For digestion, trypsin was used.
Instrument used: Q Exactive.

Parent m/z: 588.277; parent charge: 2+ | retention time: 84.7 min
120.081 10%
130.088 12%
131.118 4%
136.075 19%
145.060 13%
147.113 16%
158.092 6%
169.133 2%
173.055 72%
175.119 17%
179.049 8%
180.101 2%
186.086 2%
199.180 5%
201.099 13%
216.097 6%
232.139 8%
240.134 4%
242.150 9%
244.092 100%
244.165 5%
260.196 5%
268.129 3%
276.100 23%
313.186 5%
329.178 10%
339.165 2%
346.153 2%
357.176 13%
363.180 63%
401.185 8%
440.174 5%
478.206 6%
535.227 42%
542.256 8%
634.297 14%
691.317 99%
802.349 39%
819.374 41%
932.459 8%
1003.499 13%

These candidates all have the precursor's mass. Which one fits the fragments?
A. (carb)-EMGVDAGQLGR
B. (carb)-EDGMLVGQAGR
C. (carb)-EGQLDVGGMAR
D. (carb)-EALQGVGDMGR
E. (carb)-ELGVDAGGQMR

Choice D ((carb)-EALQGVGDMGR). b and y ions matched to peaks: 4 for A, 4 for B, 3 for C, 14 for D and 3 for E.

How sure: 0.90
What each peak is: [(175.119, "y1"), (232.139, "y2"), (363.180, "y3"), (478.206, "y4"), (535.227, "y5"), (634.297, "y6"), (691.317, "y7"), (819.374, "y8"), (932.459, "y9"), (1003.499, "y10"), (173.055, "b1"), (244.092, "b2"), (357.176, "b3"), (542.256, "b5"), (158.092, "y1-NH3"), (346.153, "y3-NH3"), (802.349, "y8-NH3"), (401.185, "y8-H2O(2+)"), (339.165, "b3-H2O"), (145.060, "a1"), (216.097, "a2"), (329.178, "a3"), (186.086, "QG internal"), (242.150, "LQ internal"), (313.186, "ALQ internal")]